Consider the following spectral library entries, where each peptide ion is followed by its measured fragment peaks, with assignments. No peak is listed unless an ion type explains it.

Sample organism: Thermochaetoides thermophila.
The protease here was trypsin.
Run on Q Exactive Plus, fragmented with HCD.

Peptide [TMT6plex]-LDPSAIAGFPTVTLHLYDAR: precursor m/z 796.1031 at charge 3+
110.071 9 H immonium
120.080 62 F immonium
171.112 6 int. PT-CO
175.119 9 y(1)
181.097 10 y(3)²⁺
199.107 9 int. PT
230.169 9 intact tag
246.155 63 y(2)
251.150 6 int. LH
343.253 6 b(1)
387.697 7 y(6)²⁺
458.280 48 b(2)
524.246 11 y(4)
529.240 5 int. HLYD
624.355 12 b(4)-H2O
637.329 19 y(5)
642.367 11 b(4)
643.347 22 y(11)²⁺
649.366 5 int. PTVTLH
685.407 10 a(5)
695.393 6 b(5)-H2O
713.402 100 b(5)
774.388 42 y(6)
798.491 6 a(6)
826.486 35 b(6)
875.484 17 b(15)²⁺
887.472 18 y(7)
897.523 24 b(7)
954.544 86 b(8)
988.519 39 y(8)
1073.617 18 a(9)
1087.587 15 y(9)
1101.612 44 b(9)
1188.635 17 y(10)
1267.672 6 y(11)-H2O
1268.675 6 y(11)-H2O isotope
1285.687 67 y(11)
Estimated probability: 99%

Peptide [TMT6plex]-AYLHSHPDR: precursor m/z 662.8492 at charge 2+
110.071 21 H immonium
175.118 100 y(1)
230.169 60 intact tag
273.211 15 a(1)
301.206 20 b(1)
370.171 24 y(3)-NH3
387.197 24 y(3)
392.222 12 b(5)-H2O²⁺
464.269 25 b(2)
524.257 12 y(4)
577.353 31 b(3)
611.289 18 y(5)
653.844 37 precursor-H2O²⁺
654.343 38 precursor-NH3²⁺
714.411 31 b(4)
748.346 20 y(6)
783.433 10 b(5)-H2O
801.445 25 b(5)
861.430 23 y(7)
910.512 18 a(6)
938.502 21 b(6)
1024.495 18 y(8)
1150.576 43 b(8)
Estimated probability: 99%

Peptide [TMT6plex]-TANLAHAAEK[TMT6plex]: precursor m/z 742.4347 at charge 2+
230.169 92 intact tag
303.222 11 a(1)
331.217 27 b(1)
374.259 9 a(2)
376.274 60 y(1)
402.254 24 b(2)
488.301 10 a(3)
505.316 33 y(2)
516.296 56 b(3)
576.355 61 y(3)
601.385 25 a(4)
629.380 64 b(4)
647.391 72 y(4)
700.417 96 b(5)
733.428 45 precursor-H2O²⁺
733.924 74 precursor-NH3²⁺
784.449 100 y(5)
809.481 22 a(6)
837.476 69 b(6)
855.487 76 y(6)
908.513 43 b(7)
968.576 21 y(7)
979.550 25 b(8)
1082.615 25 y(8)
1108.598 30 b(9)
1153.648 27 y(9)
Estimated probability: 99%

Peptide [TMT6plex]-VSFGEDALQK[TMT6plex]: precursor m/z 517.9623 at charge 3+
101.070 2 Q immonium
102.055 4 E immonium
120.080 5 F immonium
159.076 3 int. GE-CO
187.071 10 int. GE
227.065 3 int. ED-H2O
230.169 13 intact tag
242.149 3 int. LQ
244.156 10 y(2)-NH3²⁺
245.076 3 int. ED
252.670 3 y(2)²⁺
284.086 3 int. GED-H2O
301.243 3 a(1)
302.097 6 int. GED
309.212 3 y(3)²⁺
329.237 8 b(1)
376.274 71 y(1)
398.258 2 b(2)-H2O
416.269 12 b(2)
449.165 2 int. FGED
486.325 6 y(2)-H2O
487.306 30 y(2)-NH3
504.333 98 y(2)
535.344 3 a(3)
545.327 4 b(3)-H2O
563.337 23 b(3)
617.417 22 y(3)
620.359 26 b(4)
688.456 3 y(4)
721.406 4 a(5)
749.401 21 b(5)
803.480 2 y(5)
846.417 3 b(6)-H2O
864.428 100 b(6)
907.469 4 a(7)
917.453 3 b(7)-H2O
935.465 63 b(7)
1020.553 2 a(8)
1048.551 5 b(8)
Estimated probability: 99%